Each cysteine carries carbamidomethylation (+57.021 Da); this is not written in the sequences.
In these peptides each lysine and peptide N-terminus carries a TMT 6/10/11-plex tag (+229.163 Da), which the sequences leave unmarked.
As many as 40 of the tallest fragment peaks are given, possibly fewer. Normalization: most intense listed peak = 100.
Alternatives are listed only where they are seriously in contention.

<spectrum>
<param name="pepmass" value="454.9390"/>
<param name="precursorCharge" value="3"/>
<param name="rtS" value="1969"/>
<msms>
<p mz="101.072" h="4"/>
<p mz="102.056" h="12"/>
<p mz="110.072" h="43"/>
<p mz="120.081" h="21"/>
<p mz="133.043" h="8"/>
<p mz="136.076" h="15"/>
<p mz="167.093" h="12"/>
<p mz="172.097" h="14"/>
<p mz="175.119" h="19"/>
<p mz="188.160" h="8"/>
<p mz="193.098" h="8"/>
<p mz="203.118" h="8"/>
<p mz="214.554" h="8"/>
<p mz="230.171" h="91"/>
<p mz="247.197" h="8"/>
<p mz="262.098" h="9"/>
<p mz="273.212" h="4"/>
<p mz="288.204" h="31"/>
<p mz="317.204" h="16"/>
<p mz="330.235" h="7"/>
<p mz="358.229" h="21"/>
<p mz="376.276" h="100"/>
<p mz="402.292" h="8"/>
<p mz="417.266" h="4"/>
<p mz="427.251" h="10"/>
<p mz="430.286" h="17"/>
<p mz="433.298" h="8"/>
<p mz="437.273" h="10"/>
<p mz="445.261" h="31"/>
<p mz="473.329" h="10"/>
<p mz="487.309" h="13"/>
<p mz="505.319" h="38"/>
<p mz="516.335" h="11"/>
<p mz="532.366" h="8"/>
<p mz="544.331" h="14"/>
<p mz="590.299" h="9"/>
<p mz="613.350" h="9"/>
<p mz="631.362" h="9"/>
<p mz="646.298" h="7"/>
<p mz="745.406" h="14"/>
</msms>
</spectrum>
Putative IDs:
  QSVSNLEK | firm
Precursor error: +2.3 ppm
Bonds covered: 7 of 7
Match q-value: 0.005
Protein match: Myosin-9 (Myh9, Q8VDD5)
Position in protein: 1434-1441
Observed mass: 1361.795 Da
Residues the ladder does not order: none
Ion assignments:
m/z 376.276: y1
m/z 505.319: y2
m/z 358.229: b1
m/z 445.261: b2
m/z 544.331: b3
m/z 631.362: b4
m/z 745.406: b5
m/z 487.309: y2-H2O
m/z 427.251: b2-H2O
m/z 613.350: b4-H2O
m/z 330.235: a1
m/z 417.266: a2
m/z 516.335: a3
m/z 101.072: immonium Q
m/z 102.056: immonium E
m/z 230.171: intact tag

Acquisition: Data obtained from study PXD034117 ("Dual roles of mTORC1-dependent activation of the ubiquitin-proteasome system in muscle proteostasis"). Source organism: Mus musculus. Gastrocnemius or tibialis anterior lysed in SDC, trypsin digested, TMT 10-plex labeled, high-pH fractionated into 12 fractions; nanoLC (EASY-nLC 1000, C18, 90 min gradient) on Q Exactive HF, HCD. Conditions of this sample: material: skeletal muscle. The protease here was trypsin. MS used: Q Exactive HF.